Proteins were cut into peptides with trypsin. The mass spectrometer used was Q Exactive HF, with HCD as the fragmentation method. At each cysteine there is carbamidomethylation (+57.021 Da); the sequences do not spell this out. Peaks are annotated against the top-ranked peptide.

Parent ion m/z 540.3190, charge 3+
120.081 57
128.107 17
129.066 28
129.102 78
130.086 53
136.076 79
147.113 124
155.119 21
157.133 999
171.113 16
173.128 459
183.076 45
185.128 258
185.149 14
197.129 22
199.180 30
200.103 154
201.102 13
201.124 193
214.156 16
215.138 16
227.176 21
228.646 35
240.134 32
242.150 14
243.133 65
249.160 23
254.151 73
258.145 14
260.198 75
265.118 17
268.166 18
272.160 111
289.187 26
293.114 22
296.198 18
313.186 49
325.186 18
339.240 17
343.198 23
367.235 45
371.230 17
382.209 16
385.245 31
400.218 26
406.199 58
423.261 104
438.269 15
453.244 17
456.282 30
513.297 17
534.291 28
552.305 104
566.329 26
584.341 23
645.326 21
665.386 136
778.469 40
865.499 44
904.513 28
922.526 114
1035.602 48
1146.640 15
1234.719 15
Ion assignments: y1 +K at 147.113 | y2 +L at 260.198 | y3 +Y at 423.261 | y4 +E at 552.305 | y5 +I at 665.386 | y6 +I at 778.469 | y7 +S at 865.499 | y8 +G at 922.526 | y9 +L at 1035.602 | y11 +AQ at 1234.719 | b2 +AI at 185.128 | b3 +S at 272.160 | b4 +I at 385.245 | b5 +A at 456.282 | b6 +Q at 584.341 | y1-H2O at 129.102 | y1-NH3 at 130.086 | y4-H2O at 534.291 | y8-H2O at 904.513 | y10-NH3 at 1146.640 | b3-H2O at 254.151 | b4-H2O at 367.235 | b5-H2O at 438.269 | b6-H2O at 566.329 | a2 at 157.133 | int LG at 171.113 | int IS-CO at 173.128 | int II-CO at 199.180 | int AQ at 200.103 | int IS at 201.124 | int QL-CO at 214.156 | int IE-CO at 215.138 | int II at 227.176 | int LGS-H2O at 240.134 | int QL at 242.150 | int IE at 243.133 | int LGS at 258.145 | int EY-CO at 265.118 | int EY at 293.114 | int IAQ at 313.186 | int LGSI at 371.230 | int SIAQ at 400.218 | int IEY at 406.199 | imm Y at 136.076
Proposed peptides:
1. AISIAQLGSIIEYLK - almost certain, 99%
Molecular formula: C75H127N17O22 | Monoisotopic mass: 1617.9342 Da | Mass error: +0.6 ppm | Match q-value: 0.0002 | Precursor neutral mass: 1617.935 Da